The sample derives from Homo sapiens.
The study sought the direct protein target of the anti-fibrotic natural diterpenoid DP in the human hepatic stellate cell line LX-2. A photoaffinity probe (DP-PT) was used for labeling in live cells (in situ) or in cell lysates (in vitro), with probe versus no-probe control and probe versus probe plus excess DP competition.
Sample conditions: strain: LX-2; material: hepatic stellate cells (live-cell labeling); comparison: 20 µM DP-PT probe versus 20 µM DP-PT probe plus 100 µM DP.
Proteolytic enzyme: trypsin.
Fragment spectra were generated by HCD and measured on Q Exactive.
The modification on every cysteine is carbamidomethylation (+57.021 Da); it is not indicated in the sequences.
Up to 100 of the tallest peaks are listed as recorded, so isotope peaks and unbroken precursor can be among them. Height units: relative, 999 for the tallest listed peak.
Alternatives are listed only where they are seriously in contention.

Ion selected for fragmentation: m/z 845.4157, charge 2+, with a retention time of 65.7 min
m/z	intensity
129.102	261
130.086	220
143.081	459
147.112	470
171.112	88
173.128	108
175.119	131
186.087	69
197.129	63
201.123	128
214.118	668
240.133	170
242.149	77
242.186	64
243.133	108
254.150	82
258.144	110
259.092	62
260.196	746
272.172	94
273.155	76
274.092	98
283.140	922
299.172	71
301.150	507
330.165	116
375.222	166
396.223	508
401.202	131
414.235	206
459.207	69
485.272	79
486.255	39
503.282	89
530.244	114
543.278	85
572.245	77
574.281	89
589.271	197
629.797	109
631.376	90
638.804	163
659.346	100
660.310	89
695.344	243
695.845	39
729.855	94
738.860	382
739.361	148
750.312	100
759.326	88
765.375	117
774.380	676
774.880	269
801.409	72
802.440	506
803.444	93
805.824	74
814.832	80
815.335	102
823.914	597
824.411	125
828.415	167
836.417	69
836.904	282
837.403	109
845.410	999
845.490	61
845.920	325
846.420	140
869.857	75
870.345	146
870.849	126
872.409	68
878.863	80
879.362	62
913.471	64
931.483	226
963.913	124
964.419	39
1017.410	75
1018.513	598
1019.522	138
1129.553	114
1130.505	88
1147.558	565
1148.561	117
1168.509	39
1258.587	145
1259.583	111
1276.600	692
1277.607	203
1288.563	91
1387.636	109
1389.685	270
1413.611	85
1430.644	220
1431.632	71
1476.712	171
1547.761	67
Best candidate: [Carbamyl]-VASLEESEGNKQDLK
Assignment confidence: very likely
Competing matches: none close
Chemical formula: C69H116N20O29; Monoisotopic mass: 1688.8217 Da; Precursor error: -2.9 ppm; Intensity explained: 70%; Backbone bonds with an ion: 13 of 14; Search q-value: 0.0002; Protein: Cytoskeleton-associated protein 4 (CKAP4, Q07065); Residues: 273-287; Taxon: Homo sapiens; Neutral mass: 1688.817 Da; Order not shown by the fragments: G9-N10
Peaks accounted for: y1-H2O at 129.102, y1-NH3 at 130.086, b1 at 143.081, y1 at 147.112, internal SL-CO at 173.128, internal SL at 201.123, b2 at 214.118, y2-H2O at 242.186, internal LE at 243.133, internal EE at 259.092, y2 at 260.196, a3 at 273.155, b3-H2O at 283.140, b3 at 301.150, internal SLE at 330.165, y3 at 375.222, b4-H2O at 396.223, internal ASLE at 401.202, b4 at 414.235, internal SLEE at 459.207, y4-H2O at 485.272, y4-NH3 at 486.255, y4 at 503.282, b5 at 543.278, y10 2+ at 574.281, y11-H2O 2+ at 629.797, y5 at 631.376, y11 2+ at 638.804, y12 2+ at 695.344, y12 2+ 13C at 695.845, y13-H2O 2+ at 729.855, y13 2+ at 738.860, y13 2+ 13C at 739.361, y14-H2O 2+ at 765.375, y14 2+ at 774.380, y14 2+ 13C at 774.880, y7 at 802.440, y7 13C at 803.444, p-H2O 2+ at 836.417, p-NH3 2+ at 836.904, p-NH3 2+ 13C at 837.403, y8-H2O at 913.471, y8 at 931.483, y9 at 1018.513, y9 13C at 1019.522, y10-H2O at 1129.553, y10 at 1147.558, y10 13C at 1148.561, y11-H2O at 1258.587, y11-H2O 13C at 1259.583, y11 at 1276.600, y11 13C at 1277.607, y12 at 1389.685, b13-NH3 at 1413.611, b13 at 1430.644, y13 at 1476.712, y14 at 1547.761